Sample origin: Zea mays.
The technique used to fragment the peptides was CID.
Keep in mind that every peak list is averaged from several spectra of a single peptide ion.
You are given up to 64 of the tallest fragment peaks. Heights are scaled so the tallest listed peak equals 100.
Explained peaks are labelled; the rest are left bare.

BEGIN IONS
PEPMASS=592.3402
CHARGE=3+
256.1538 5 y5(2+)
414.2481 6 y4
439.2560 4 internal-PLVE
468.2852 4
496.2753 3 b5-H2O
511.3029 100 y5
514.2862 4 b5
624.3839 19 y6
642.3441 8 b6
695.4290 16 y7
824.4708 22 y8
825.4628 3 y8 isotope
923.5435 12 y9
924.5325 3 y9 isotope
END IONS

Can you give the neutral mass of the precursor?
The expression (m/z − 1.00728) × 3 evaluates to 1773.999 Da.

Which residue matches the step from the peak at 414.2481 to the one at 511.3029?
A residue mass of 97.0528, that of proline (P), matches the observed gap of 97.0548.

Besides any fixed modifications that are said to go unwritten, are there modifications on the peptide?
None to report.

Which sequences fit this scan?
ELTGIQPLVEALPPAAR
Conf.: firm, 99%

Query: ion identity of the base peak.
mz=511.3029; ion=y5; description=the last 5 residues (PPAAR), charge 1+

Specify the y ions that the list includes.
y4, y5, y6, y7, y8 and y9.

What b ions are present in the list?
b5 and b6.

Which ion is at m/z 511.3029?
The ion y5 accounts for m/z 511.3029: the last 5 residues (PPAAR), charge 1+.